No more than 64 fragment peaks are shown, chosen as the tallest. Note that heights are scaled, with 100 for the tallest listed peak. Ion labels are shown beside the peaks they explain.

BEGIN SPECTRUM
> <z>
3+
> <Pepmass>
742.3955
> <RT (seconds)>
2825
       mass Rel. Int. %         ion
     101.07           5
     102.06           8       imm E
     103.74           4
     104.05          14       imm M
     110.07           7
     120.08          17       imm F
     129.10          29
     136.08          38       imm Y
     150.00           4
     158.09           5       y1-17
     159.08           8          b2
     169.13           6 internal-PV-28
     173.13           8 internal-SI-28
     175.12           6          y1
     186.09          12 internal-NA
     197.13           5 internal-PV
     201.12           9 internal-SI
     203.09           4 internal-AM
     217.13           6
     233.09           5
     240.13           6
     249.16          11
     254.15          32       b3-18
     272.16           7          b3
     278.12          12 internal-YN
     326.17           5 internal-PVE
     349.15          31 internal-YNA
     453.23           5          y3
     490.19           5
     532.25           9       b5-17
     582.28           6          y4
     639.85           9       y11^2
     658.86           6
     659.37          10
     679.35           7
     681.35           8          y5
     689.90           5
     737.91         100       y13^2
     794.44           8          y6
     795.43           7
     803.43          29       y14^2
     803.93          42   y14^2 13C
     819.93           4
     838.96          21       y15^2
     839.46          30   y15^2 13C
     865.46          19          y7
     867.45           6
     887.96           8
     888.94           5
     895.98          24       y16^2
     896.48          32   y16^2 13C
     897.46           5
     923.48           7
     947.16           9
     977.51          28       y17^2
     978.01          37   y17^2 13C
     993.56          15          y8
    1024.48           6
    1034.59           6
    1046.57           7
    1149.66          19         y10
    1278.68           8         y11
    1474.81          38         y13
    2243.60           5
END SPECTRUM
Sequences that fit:
1. ASIYNAMPVEGVKALVEFMR - 99%
Modified residues: none
Chemical formula: C100H161N25O28S2
Precursor error: +11.8 ppm
Intensity explained: 79%
Bond coverage: 15 of 19
Protein: Phosphoserine aminotransferase (serC, A0A8S0XUR1)
Neutral mass: 2224.165 Da

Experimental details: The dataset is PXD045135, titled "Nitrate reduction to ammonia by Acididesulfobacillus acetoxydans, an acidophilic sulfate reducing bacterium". The sample was prepared from Acididesulfobacillus acetoxydans. Acididesulfobacillus acetoxydans, an acidophilic sulfate reducer, was grown with nitrate or sulfate as electron acceptor to find enzymes of dissimilatory nitrate reduction to ammonium. Comparative proteomics of four biological replicates per condition was performed. Recorded for this sample: strain: DSM 29876; material: cells; medium: anoxic basal medium with glycerol and yeast extract; time: mid-exponential phase; treatment: sulfate as electron acceptor (20 mM sulfate). Proteins were digested with trypsin. Precursors were fragmented using HCD; instrument: Orbitrap Exploris 480.